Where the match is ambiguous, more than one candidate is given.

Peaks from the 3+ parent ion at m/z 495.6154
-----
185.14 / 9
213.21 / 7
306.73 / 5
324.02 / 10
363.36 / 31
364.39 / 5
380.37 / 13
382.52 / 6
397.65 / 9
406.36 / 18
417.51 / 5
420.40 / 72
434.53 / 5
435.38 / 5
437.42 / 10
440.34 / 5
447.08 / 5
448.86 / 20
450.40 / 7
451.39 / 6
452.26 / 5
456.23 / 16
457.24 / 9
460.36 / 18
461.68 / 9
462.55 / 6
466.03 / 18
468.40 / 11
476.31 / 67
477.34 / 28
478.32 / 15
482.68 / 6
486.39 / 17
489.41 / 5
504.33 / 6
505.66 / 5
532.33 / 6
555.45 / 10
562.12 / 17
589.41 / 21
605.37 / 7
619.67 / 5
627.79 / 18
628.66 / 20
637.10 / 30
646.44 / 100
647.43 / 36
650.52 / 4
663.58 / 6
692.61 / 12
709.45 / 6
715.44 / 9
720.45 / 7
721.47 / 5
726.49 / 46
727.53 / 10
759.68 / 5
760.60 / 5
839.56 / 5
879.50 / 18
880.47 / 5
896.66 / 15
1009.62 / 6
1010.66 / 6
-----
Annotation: [(363.36, "y3 +SEK"), (476.31, "y4 +L"), (589.41, "y5 +I"), (646.44, "y6 +G"), (324.02, "y6(2+)"), (759.68, "y7 +L"), (380.37, "y7(2+)"), (437.42, "y8(2+) +N"), (466.03, "y9(2+) +G"), (637.10, "y12(2+) +DQV"), (213.21, "b2 +VI"), (456.23, "b4 +DQ"), (555.45, "b5 +V"), (726.49, "b7 +GN"), (839.56, "b8 +L"), (420.40, "b8(2+)"), (896.66, "b9 +G"), (448.86, "b9(2+)"), (1009.62, "b10 +I"), (562.12, "b11(2+) +L"), (605.37, "b12(2+) +S"), (709.45, "b7-NH3"), (185.14, "a2"), (364.39, "y3 iso1"), (477.34, "y4 iso1"), (647.43, "y6 iso1"), (727.53, "b7 iso1")]
Top hit: VIDQVGNLGILSEK [high]
PTMs: none
Calculated mass: 1483.8246 Da
Intensity explained: 67%
Cleavages seen: 10 of 13

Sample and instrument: Organisms in this study: Bathymodiolus thermophilus and Bathymodiolus azoricus. Experimental condition: material: gill tissue. Digestion protease: trypsin. Fragment tolerance: 0.5 m/z.